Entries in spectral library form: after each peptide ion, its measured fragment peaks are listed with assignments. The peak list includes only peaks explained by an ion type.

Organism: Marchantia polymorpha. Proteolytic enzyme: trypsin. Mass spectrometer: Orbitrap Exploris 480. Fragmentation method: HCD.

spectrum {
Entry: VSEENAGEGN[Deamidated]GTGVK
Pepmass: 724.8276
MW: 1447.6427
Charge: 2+
#m/z,height,ion
129.102,55,y1-H2O
130.086,60,y1-NH3
147.112,117,y1
159.112,125,a2
169.097,206,b2-H2O
186.087,42,int. NA
187.107,152,b2
189.087,82,int. SE-CO
199.071,89,int. SE-H2O
217.081,177,int. SE
226.082,32,int. EN-H2O
231.097,39,int. EE-CO
241.081,71,int. EE-H2O
244.092,47,int. EN
246.181,31,y2
259.092,76,int. EE
297.119,38,int. ENA-H2O
298.139,228,b3-H2O
303.202,89,y3
315.129,38,int. ENA
316.150,53,b3
328.113,44,int. SEE-H2O
346.124,137,int. SEE
355.124,114,int. EEN-H2O
373.134,53,int. EEN
404.250,76,y4
445.191,50,b4
460.165,45,int. SEEN
461.271,362,y5
542.208,66,b5-NH3
576.297,194,y6
613.245,35,b6-NH3
630.273,51,b6
633.319,540,y7
744.350,57,y8-H2O
762.362,158,y8
801.371,97,y9-H2O
819.382,999,y9
872.411,40,y10-H2O
890.419,392,y10
986.451,35,y11-H2O
987.438,77,y11-NH3
1004.462,346,y11
1115.494,63,y12-H2O
1116.481,58,y12-NH3
1133.506,204,y12
1262.547,82,y13
1332.559,34,y14-NH3
1349.580,110,y14
}
Assignment confidence: 99%

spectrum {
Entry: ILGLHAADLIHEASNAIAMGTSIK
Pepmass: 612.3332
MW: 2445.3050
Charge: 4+
#m/z,height,ion
129.102,53,y1-H2O
147.113,60,y1
199.180,74,a2
227.176,59,b2
260.197,53,y2
284.197,129,b3
347.229,96,y3
487.283,72,y5-H2O
505.296,369,y5
534.340,52,b5
577.837,69,b11 2+
636.336,372,y6
642.358,238,b12 2+
677.877,266,b13 2+
707.374,999,y7
712.387,195,b14-H2O 2+
721.392,185,b14 2+
721.891,186,b14 2+ iso1
769.411,258,b15-H2O 2+
778.413,513,b15 2+
791.435,96,b8
813.932,626,b16 2+
904.526,108,b9
1017.611,155,b10
}
Assignment confidence: 99%

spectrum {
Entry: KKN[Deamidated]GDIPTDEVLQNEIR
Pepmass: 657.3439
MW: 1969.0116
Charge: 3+
#m/z,height,ion
129.102,209,b2 2+
175.119,339,y1
288.203,196,y2
314.134,152,int. PTD
412.219,235,b4-NH3
443.177,184,int. PTDE
531.287,392,y4
550.267,189,b10 2+
599.799,140,b11 2+
642.321,192,y5-NH3
659.346,752,y5
772.430,999,y6
871.498,272,y7
1000.547,135,y8
1099.525,223,b10
1115.574,203,y9
1198.595,170,b11
}
Assignment confidence: 90%

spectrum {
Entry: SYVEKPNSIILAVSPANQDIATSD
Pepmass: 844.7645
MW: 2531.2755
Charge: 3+
#m/z,height,ion
134.045,255,y1
136.076,202,imm. Y
161.092,261,int. TS-CO
187.108,131,int. VS
189.087,478,int. TS
201.123,153,int. SI
203.066,252,y2-H2O
221.077,750,y2
223.107,394,a2
240.134,186,int. EK-H2O
243.108,225,int. NQ
251.102,396,b2
258.144,164,int. EK
283.140,225,int. PAN
322.124,251,y3
350.171,158,b3
358.136,202,int. NQD
411.198,278,int. PANQ
479.213,204,b4
509.765,245,b9 2+
526.222,630,int. PANQD
566.303,682,b10 2+
622.845,236,b11 2+
887.421,141,b8-H2O
905.437,421,b8
1013.450,168,y10-H2O
1018.519,999,b9
1031.470,160,y10
1118.487,163,y11
1131.600,929,b10
1244.686,156,b11
1315.724,223,b12
1414.794,215,b13
1501.838,172,b14
}
Assignment confidence: 99%